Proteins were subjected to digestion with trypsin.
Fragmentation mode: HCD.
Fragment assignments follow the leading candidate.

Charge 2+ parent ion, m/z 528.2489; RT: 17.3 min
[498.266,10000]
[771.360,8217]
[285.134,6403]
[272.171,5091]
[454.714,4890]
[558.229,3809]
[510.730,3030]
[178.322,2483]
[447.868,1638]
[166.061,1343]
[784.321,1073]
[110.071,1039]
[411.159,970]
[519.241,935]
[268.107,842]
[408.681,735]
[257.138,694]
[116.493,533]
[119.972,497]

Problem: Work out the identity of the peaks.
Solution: 272.17 [y2], 498.27 [y4], 771.36 [y7], 454.71 [y8²⁺], 285.13 [b2], 558.23 [b5], 784.32 [b7], 257.14 [a2], 519.24 [precursor-H2O²⁺], 411.16 [internal-HGTD], 110.07 [immonium H]

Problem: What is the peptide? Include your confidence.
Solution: FHGTDPEPR
Posterior probability: 99%

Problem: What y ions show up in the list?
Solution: y2, y4, y7 and y8.

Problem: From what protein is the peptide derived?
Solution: Thiosulfate sulfurtransferase (AAT19DRAFT_16217, A0A2T0A628, Rhodotorula toruloides), residues 250 to 258 (other genes whose proteins hold it: 4).

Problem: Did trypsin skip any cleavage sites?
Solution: The peptide contains none.

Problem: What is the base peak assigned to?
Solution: m/z 498.266 is labelled y4, which refers to the last 4 residues (PEPR), charge 1+.